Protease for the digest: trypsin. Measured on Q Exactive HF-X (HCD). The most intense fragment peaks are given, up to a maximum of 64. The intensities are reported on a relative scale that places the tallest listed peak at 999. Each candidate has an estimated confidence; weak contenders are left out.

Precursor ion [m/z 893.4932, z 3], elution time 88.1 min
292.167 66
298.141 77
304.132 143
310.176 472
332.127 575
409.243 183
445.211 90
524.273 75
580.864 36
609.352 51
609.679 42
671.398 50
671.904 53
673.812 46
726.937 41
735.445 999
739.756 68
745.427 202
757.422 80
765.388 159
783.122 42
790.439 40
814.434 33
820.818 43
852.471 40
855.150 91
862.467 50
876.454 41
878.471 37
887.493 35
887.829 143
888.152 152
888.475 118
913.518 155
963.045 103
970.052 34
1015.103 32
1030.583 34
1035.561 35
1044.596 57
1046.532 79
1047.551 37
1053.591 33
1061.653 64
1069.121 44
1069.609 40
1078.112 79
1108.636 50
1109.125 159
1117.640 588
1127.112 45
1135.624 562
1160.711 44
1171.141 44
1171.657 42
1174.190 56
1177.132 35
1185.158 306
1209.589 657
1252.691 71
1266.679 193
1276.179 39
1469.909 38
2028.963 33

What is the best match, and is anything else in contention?
DCILPPTRPTDKPLRLPLQDVYK - almost certain

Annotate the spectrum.
310.176: y2 +YK, 409.243: y3 +V, 524.273: y4 +D, 862.467: y7 +PLQ, 671.398: y11^2, 1469.909: y12 +K, 735.445: y12^2, 970.052: y16^2, 1069.121: y18^2 +PT, 1117.640: y19^2 +P, 1174.190: y20^2 +L, 783.122: y20^3, 820.818: y21^3 +I, 855.150: y22^3 +C, 332.127: b3 +DCI, 445.211: b4 +L, 1209.589: b11, 852.471: b15^2, 1078.112: b19^2, 1135.624: b20^2 +D, 1185.158: b21^2 +V, 1266.679: b22^2 +Y, 292.167: y2-H2O, 726.937: y12-NH3^2, 1108.636: y19-H2O^2, 1109.125: y19-NH3^2, 878.471: b8-H2O, 1069.609: b19-NH3^2, 1127.112: b20-NH3^2, 304.132: a3, 887.493: precursor-H2O^3, 887.829: precursor-NH3^3, 671.904: y11^2 iso1